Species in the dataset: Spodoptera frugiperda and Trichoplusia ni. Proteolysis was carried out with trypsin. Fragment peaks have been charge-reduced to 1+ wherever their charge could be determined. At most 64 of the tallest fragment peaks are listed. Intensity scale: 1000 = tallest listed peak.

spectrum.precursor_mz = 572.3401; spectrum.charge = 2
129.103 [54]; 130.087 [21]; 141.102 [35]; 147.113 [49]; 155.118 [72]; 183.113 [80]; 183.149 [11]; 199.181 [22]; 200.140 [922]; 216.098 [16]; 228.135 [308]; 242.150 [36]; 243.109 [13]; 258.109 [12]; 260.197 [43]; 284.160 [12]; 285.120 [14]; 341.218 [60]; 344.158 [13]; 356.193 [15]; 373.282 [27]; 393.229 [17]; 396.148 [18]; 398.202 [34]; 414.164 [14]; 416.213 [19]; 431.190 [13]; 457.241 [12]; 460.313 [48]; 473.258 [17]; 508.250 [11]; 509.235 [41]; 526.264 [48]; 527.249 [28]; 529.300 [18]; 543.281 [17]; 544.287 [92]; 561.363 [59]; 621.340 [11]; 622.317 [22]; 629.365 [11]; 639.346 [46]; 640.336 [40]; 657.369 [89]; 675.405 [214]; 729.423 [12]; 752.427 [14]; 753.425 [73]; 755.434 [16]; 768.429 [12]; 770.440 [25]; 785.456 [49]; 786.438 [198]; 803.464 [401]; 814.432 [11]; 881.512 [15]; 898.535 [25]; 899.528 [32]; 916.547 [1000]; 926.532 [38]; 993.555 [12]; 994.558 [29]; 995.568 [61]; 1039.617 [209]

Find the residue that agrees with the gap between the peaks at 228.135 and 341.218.
gap=113.083; residue=leucine or isoleucine (L/I); residue mass=113.084

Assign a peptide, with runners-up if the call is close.
1. NIIQNTSLIK (confidence 0.99)

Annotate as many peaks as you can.
- y(8), 916.547
- a(2), 200.140
- y(7), 803.464
- b(2), 228.135
- y(6), 675.405
- y(7)-NH3, 786.438
- b(3), 341.218
- y(5), 561.363
- y(1)-H2O, 129.103
- y(1), 147.113
- y(7)-H2O, 785.456
- y(4), 460.313
- y(2), 260.197
- internal IQ, 242.150
- y(8)-NH3, 899.528
- y(3), 373.282
- y(8)-H2O, 898.535
- y(1)-NH3, 130.087
- internal NTSL, 416.213
- y(7)-H2O++, 393.229
- internal NT, 216.098
- internal IQN, 356.193
- internal QN, 243.109
- internal QNTS, 431.190
- internal QNT, 344.158
- internal IQNT, 457.241